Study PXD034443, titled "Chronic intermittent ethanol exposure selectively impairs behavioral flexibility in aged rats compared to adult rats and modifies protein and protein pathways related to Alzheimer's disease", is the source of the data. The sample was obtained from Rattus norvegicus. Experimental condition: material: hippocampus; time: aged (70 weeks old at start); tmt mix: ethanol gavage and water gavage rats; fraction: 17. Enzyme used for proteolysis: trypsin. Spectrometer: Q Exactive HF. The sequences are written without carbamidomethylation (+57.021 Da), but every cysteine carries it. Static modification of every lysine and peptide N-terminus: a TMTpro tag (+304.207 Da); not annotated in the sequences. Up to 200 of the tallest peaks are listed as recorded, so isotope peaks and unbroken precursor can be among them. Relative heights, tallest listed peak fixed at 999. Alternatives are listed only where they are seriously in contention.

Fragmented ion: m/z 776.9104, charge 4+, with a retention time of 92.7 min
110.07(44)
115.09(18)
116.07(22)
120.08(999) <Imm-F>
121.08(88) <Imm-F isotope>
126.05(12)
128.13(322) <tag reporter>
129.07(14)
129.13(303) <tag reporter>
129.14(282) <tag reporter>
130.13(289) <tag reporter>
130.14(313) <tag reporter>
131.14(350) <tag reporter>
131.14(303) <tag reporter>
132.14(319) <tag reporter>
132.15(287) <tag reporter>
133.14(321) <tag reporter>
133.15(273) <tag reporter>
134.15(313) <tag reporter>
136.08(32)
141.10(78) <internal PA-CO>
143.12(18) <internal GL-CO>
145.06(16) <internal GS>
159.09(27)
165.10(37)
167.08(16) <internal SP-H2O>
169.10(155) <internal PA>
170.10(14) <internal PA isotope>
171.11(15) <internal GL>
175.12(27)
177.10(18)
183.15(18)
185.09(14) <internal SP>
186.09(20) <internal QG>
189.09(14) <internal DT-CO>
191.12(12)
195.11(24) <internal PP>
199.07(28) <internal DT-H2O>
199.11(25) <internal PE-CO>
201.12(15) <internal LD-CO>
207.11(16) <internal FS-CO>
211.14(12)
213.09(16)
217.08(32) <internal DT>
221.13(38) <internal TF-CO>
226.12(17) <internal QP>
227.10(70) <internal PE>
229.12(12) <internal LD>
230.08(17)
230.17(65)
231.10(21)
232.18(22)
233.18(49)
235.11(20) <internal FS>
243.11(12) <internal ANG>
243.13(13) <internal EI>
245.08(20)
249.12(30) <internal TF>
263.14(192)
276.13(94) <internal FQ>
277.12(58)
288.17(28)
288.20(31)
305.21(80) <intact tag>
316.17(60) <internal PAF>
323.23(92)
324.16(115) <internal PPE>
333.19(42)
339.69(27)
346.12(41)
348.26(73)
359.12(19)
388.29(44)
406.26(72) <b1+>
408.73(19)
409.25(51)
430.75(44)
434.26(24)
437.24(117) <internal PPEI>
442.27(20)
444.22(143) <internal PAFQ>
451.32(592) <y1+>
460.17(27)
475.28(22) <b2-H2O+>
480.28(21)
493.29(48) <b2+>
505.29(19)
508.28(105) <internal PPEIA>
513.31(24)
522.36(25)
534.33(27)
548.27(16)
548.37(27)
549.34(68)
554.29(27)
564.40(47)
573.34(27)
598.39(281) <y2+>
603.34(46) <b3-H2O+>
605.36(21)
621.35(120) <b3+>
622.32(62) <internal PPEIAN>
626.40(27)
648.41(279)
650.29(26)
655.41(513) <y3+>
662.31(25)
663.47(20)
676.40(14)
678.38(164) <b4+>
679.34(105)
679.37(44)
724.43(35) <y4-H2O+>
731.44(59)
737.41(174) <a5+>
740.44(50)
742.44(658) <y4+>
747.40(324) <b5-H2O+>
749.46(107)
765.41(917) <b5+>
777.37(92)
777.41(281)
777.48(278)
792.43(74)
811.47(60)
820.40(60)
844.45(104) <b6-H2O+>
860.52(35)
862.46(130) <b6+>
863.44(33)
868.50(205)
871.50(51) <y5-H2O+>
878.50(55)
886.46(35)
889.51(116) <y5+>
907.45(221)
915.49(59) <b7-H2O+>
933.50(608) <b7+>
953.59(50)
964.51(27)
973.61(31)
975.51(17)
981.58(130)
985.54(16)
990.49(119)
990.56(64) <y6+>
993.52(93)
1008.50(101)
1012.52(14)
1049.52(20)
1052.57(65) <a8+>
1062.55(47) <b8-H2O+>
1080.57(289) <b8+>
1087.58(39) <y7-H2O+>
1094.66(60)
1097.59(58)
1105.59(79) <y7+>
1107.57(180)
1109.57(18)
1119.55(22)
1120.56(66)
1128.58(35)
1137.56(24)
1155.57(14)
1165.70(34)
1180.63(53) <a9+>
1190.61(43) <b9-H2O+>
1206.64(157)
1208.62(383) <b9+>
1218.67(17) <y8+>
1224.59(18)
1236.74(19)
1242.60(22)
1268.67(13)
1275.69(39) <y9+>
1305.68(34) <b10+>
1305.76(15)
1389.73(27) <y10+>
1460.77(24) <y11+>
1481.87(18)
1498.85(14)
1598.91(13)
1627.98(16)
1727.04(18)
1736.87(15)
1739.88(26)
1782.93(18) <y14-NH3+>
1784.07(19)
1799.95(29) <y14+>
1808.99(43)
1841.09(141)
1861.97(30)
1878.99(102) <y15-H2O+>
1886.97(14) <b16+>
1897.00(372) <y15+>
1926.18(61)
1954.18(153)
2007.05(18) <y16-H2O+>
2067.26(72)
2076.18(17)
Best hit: TSQGSPAFQPPEIANGLDTFSGFK (almost certain)
Modified residues: only the fixed ones | Chemical formula: C128[13C]14H216N30[15N]4O43 | Monoisotopic mass: 3103.6112 Da | Precursor mass error: +0.4 ppm | Explained intensity: 69% | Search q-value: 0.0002 | Taxon: Rattus norvegicus | Neutral mass: 3103.612 Da | Order not shown by the fragments: P11-I13